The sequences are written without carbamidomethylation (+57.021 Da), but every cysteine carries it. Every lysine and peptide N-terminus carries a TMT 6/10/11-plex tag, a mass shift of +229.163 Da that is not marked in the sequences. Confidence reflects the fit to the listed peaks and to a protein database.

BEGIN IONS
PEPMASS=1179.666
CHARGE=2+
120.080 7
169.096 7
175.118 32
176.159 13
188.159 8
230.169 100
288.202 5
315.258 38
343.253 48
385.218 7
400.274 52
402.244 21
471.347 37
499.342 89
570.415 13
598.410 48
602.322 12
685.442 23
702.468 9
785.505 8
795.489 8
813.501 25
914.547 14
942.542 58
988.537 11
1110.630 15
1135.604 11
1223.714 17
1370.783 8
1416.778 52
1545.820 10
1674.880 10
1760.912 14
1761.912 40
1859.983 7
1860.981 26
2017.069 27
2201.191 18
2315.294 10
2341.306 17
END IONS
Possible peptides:
1) IGVVSQEPALFATTIAENIR (confidence 0.99)
Modified residues: only the fixed ones
Theoretical neutral mass: 2357.3158 Da
Explained intensity: 82%
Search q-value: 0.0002
Order taken from the database: P8-A9, A12-I15, A16-E17
Explained peaks:
cleaved tag: 230.169
b3: 499.342
b7: 942.542
b2: 400.274
y13: 1416.778
b4: 598.410
b1: 343.253
a1: 315.258
a3: 471.347
y1: 175.118
b6: 813.501
b5: 685.442
y3: 402.244
b10: 1223.714
b9: 1110.630
y16: 1760.912
a7: 914.547
a4: 570.415
y5: 602.322
y9: 988.537
y10: 1135.604
y14: 1545.820
a6: 785.505
b11: 1370.783
b6-18: 795.489
internal PA: 169.096
Imm-F: 120.080
y3-17: 385.218
y17: 1859.983
y2: 288.202

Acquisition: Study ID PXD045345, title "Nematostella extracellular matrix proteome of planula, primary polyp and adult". The analysed material came from Nematostella vectensis. Sample conditions: material: decellularized mesoglea (extracellular matrix). The digest was prepared with trypsin. Mass spectrometer: Q Exactive.